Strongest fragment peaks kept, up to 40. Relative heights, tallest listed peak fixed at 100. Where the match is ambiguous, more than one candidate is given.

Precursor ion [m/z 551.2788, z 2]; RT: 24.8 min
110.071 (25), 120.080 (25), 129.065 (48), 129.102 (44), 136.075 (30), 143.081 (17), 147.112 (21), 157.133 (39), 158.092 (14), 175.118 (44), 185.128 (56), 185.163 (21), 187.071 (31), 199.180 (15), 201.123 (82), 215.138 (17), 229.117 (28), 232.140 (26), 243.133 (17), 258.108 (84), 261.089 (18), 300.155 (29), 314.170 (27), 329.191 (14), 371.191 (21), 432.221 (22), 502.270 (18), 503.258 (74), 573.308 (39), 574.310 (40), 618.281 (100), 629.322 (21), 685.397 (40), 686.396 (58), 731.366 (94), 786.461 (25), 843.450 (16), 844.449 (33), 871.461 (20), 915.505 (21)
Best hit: AGELLDAAEGR
Match confidence: 99%
Monoisotopic mass: 1100.5462 Da | Mass error: -2.9 ppm | Share of listed intensity explained: 42% | Cleavages seen: 8 of 10 | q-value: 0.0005 | Specificity: one end was not made by the enzyme
Marked peaks:
110.071 25 ?
120.080 25 ?
129.065 48 b2
129.102 44 ?
136.075 30 ?
143.081 17 ?
147.112 21 ?
157.133 39 ?
158.092 14 y1-NH3
175.118 44 y1
185.128 56 ?
185.163 21 ?
187.071 31 ?
199.180 15 ?
201.123 82 ?
215.138 17 ?
229.117 28 ?
232.140 26 y2
243.133 17 ?
258.108 84 b3
261.089 18 ?
300.155 29 GEL internal
314.170 27 ?
329.191 14 ?
371.191 21 b4
432.221 22 y4
502.270 18 ?
503.258 74 y5
573.308 39 ?
574.310 40 ?
618.281 100 y6
629.322 21 ?
685.397 40 ?
686.396 58 ?
731.366 94 y7
786.461 25 ?
843.450 16 ?
844.449 33 y8
871.461 20 ?
915.505 21 ?

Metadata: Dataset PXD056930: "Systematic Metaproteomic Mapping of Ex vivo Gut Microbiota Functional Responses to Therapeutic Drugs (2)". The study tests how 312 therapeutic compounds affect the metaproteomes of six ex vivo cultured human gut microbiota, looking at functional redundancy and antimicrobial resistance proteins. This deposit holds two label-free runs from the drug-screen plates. Experimental condition: organism: human gut metagenome; material: feces (ex vivo cultured gut microbiota). Digested with trypsin. Instrument and fragmentation method: Orbitrap Exploris 480, HCD.